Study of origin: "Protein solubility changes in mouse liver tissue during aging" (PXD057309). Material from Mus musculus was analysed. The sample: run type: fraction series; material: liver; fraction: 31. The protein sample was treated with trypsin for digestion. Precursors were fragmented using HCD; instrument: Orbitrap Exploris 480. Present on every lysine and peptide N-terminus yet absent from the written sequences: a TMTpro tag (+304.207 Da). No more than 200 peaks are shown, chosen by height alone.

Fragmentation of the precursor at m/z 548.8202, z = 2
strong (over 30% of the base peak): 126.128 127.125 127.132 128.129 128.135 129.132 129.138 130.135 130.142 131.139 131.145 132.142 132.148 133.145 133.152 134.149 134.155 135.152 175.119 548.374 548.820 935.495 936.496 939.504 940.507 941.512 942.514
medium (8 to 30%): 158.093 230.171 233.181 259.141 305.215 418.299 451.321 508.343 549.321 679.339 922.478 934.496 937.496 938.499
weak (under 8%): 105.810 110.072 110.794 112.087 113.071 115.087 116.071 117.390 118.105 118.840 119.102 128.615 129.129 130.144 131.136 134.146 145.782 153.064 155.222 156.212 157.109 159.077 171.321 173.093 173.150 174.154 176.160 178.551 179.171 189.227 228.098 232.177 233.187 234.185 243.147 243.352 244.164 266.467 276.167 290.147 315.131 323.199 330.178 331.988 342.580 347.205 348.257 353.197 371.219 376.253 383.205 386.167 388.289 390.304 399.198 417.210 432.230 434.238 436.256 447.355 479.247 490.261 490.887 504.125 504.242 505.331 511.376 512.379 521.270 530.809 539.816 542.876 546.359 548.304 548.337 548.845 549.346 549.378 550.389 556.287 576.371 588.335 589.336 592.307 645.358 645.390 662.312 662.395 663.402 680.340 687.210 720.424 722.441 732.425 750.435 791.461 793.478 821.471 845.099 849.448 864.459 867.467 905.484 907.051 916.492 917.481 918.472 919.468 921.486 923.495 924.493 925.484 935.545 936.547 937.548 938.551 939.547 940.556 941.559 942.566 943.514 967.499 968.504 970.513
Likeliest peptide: ISASSATR - 99%
Precursor mass error: +4.5 ppm
Matched intensity: 72%
Bonds covered: 7 of 7
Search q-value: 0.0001
Protein match: Paxillin (Pxn, Q8VI36)
Location: 257-264
Marked peaks: 112.087 R-NH3 immonium; 126.128 reporter ion; 127.125 reporter ion; 127.132 reporter ion; 128.129 reporter ion; 128.135 reporter ion; 129.129 reporter ion; 129.132 reporter ion; 129.138 reporter ion; 130.135 reporter ion; 130.142 reporter ion; 130.144 reporter ion; 131.136 reporter ion; 131.139 reporter ion; 131.145 reporter ion; 132.142 reporter ion; 132.148 reporter ion; 133.145 reporter ion; 133.152 reporter ion; 134.146 reporter ion; 134.149 reporter ion; 134.155 reporter ion; 135.152 reporter ion; 157.109 y1-H2O; 158.093 y1-NH3; 175.119 y1; 259.141 y2-NH3; 276.167 y2; 305.215 intact tag; 330.178 y3-NH3; 347.205 y3; 390.304 a1; 417.210 y4-NH3; 418.299 b1; 434.238 y4; 504.242 y5-NH3; 505.331 b2; 521.270 y5; 539.816 prec-H2O++; 548.820 prec++; 549.321 prec++ isotope; 576.371 b3; 592.307 y6; 645.390 b4-H2O; 662.312 y7-NH3; 663.402 b4; 679.339 y7; 680.340 y7 isotope; 722.441 a5; 732.425 b5-H2O; 750.435 b5; 793.478 a6; 821.471 b6